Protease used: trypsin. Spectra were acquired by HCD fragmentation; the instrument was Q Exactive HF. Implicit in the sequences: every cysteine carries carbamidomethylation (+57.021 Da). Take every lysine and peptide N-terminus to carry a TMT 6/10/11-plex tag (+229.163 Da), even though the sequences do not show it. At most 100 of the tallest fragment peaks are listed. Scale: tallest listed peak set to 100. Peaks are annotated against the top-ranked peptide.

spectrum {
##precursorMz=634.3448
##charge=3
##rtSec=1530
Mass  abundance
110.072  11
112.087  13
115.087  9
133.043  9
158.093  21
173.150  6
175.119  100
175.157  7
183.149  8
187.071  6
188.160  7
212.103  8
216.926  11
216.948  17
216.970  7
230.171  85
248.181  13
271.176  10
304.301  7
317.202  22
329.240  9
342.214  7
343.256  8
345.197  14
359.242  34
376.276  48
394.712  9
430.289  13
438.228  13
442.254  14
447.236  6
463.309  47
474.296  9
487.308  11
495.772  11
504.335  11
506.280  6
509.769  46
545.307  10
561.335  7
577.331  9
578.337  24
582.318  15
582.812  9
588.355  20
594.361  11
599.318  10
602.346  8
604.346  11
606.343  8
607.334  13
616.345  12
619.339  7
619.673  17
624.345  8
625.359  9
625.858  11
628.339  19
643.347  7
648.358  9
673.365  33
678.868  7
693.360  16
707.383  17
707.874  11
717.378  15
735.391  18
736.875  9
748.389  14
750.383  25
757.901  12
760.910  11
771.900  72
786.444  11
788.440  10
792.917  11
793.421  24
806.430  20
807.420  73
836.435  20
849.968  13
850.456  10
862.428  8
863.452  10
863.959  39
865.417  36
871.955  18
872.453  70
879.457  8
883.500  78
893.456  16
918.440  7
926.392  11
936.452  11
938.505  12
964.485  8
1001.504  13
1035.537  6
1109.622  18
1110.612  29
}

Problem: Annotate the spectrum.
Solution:
175.119 y1 +R
359.242 y3 +AL
545.307 y5 +GE
616.345 y6 +A
673.365 y7 +G
786.444 y8 +L
883.500 y9 +P
442.254 y9++
577.331 y11++ +NR
707.874 y13++ +TC
792.917 y15++ +IG
317.202 b1 +S
430.289 b2 +I
487.308 b3 +G
588.355 b4 +T
748.389 b5 +C
862.428 b6 +N
509.769 b7++ +R
643.347 b10++ +PLG
678.868 b11++ +A
707.383 b12++ +G
771.900 b13++ +E
807.420 b14++ +A
863.959 b15++ +L
158.093 y1-NH3
271.176 y2-NH3
342.214 y3-NH3
599.318 y6-NH3
1001.504 b7-NH3
628.339 precursor-H2O+++
187.071 internal-GE
112.087 imm R-NH3
133.043 imm C(cam)
230.171 whole tag

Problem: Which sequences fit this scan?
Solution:
  SIGTCNRPLGAGEALR | very strong